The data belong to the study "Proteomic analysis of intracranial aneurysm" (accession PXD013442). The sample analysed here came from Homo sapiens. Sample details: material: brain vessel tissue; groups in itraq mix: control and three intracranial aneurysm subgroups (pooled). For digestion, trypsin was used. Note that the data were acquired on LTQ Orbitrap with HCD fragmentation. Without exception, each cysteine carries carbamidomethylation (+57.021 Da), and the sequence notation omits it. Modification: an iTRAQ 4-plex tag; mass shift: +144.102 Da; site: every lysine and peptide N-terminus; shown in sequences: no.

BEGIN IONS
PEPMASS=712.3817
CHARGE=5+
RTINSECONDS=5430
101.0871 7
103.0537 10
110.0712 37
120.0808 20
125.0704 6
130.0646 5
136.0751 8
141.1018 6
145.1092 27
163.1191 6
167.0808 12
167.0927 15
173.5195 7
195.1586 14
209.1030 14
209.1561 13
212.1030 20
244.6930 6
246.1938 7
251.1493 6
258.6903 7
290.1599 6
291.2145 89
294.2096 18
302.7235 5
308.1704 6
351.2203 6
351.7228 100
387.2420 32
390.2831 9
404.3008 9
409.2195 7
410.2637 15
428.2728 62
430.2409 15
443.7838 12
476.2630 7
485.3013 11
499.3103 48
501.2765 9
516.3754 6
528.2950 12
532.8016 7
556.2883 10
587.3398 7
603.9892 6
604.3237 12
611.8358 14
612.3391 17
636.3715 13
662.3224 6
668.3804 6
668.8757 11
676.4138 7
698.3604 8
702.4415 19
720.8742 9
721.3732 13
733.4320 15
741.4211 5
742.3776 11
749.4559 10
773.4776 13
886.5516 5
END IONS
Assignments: 291.2145 -> y1 +K; 428.2728 -> y2 +H; 499.3103 -> y3 +A; 636.3715 -> y4 +H; 749.4559 -> y5 +L; 476.2630 -> y7²⁺ +SD; 532.8016 -> y8²⁺ +L; 611.8358 -> y10²⁺ +SA; 668.3804 -> y11²⁺ +L; 209.1561 -> b1²⁺ +K; 516.3754 -> b2 +V; 258.6903 -> b2²⁺; 294.2096 -> b3²⁺ +A; 702.4415 -> b4 +D; 351.7228 -> b4²⁺; 773.4776 -> b5 +A; 387.2420 -> b5²⁺; 886.5516 -> b6 +L; 443.7838 -> b6²⁺; 587.3398 -> b9²⁺ +TN[Deamidated]A; 603.9892 -> b15³⁺; 410.2637 -> y2-H2O; 485.3013 -> b7-H2O²⁺; 209.1030 -> int. AH; 212.1030 -> int. PN; 251.1493 -> int. LH; 308.1704 -> int. VAH; 110.0712 -> imm. H; 145.1092 -> tag ion; 604.3237 -> b15³⁺+i; 612.3391 -> y10²⁺+i
Candidates, best first:
#1 KVADALTN[Deamidated]AVAHVDDMPNALSALSDLHAHK (75%)
#2 KVADALTNAVAHVDDMPNALSALSDLHAHK with an M+1 precursor (15%)
#3 KVADALTNAVAHVDDMPN[Deamidated]ALSALSDLHAHK (5%)
From protein: Hemoglobin subunit alpha (HBA1, P69905)
Protein positions: 62-91
Protein's organism: Homo sapiens